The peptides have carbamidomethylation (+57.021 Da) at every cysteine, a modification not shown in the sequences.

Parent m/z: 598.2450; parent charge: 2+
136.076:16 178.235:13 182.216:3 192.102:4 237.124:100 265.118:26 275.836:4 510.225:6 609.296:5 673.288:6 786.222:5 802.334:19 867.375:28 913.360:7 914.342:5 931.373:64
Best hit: TYEEYM[Oxidation]ESK [firm, 99%]
PTMs: oxidation on M6; Formula: C51H74N10O21S; Precursor error: +0.3 ppm; Share of listed intensity explained: 89%; Backbone bonds with an ion: 4 of 8; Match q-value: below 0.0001; Neutral mass: 1194.475 Da; Stretches of unproven order: T1-Y2, M6-K9
Assignments:
136.076: imm Y
237.124: a2
265.118: b2
510.225: y4
673.288: y5
802.334: y6
867.375: y7-CH4SO
913.360: y7-H2O
914.342: y7-NH3
931.373: y7

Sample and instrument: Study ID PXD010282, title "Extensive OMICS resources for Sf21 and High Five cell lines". Species listed for the study: Spodoptera frugiperda and Trichoplusia ni. Recorded for this sample: strain: High Five; material: cells; extract: tryptic peptides, high pH reversed-phase prefractionated; method: MaxQuant Andromeda peak list, HCD FTMS. The digestion used trypsin. Where isotope peaks gave a fragment's charge, it was converted to its singly charged m/z.